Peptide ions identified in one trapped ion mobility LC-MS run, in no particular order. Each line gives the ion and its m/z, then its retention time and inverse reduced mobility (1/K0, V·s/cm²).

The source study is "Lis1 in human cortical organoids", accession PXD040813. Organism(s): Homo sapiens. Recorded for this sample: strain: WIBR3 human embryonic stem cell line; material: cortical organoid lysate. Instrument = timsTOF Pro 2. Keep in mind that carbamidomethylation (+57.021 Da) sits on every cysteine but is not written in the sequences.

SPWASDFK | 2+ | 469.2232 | 32.2 min | 0.759
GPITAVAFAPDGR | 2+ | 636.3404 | 47.7 min | 0.901
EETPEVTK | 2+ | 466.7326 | 9.1 min | 0.782
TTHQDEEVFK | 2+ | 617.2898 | 10.0 min | 0.880
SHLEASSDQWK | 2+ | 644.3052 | 14.1 min | 0.898
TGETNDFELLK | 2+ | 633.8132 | 42.5 min | 0.906
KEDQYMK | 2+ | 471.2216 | 1.9 min | 0.763
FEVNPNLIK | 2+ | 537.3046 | 47.1 min | 0.831
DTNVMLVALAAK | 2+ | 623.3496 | 61.8 min | 0.933
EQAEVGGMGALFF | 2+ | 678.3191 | 84.8 min | 0.903
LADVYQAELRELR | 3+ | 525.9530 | 49.6 min | 0.819
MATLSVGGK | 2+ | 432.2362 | 20.6 min | 0.745
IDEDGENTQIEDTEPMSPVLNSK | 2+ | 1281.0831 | 52.8 min | 1.230
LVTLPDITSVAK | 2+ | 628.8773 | 60.5 min | 0.907
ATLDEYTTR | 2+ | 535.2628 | 21.3 min | 0.828
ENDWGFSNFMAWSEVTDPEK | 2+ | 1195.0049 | 89.2 min | 1.222
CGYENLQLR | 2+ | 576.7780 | 41.9 min | 0.864
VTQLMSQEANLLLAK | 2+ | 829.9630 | 61.6 min | 1.092
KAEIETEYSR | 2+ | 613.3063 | 11.0 min | 0.888
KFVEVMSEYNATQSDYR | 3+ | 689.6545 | 43.8 min | 0.831
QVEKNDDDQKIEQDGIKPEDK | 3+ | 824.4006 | 14.5 min | 0.926
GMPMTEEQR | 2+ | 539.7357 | 14.3 min | 0.832
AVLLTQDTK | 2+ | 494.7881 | 20.6 min | 0.817
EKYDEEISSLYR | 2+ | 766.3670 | 41.4 min | 0.981
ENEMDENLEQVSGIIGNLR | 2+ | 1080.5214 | 79.5 min | 1.148
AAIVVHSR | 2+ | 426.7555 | 5.7 min | 0.780
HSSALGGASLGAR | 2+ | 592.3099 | 13.8 min | 0.887
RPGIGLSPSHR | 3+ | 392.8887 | 10.2 min | 0.718
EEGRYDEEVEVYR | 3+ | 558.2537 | 29.7 min | 0.809
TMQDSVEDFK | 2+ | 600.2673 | 30.8 min | 0.893
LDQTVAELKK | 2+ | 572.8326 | 17.8 min | 0.888
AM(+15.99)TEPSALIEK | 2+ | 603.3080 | 27.4 min | 0.873
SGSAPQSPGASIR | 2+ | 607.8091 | 13.3 min | 0.868
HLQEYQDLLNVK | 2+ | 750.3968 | 47.4 min | 1.020
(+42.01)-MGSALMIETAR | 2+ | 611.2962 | 48.9 min | 0.918
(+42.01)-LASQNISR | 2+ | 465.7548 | 23.6 min | 0.777
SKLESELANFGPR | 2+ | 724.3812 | 45.2 min | 1.005
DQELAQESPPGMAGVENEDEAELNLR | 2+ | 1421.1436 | 61.2 min | 1.307
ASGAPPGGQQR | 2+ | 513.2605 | 3.1 min | 0.782
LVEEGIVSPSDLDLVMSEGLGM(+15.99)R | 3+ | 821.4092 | 84.3 min | 1.009
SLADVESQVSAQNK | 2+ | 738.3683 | 35.0 min | 0.952
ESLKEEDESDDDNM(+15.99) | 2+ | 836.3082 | 12.1 min | 0.972
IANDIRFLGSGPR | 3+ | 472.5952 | 40.0 min | 0.723
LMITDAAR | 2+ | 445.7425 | 27.0 min | 0.780
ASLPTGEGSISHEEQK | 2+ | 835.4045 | 19.8 min | 1.038
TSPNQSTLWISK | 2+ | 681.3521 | 37.2 min | 0.917
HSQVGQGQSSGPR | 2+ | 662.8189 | 2.7 min | 0.894
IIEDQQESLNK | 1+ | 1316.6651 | 19.1 min | 1.529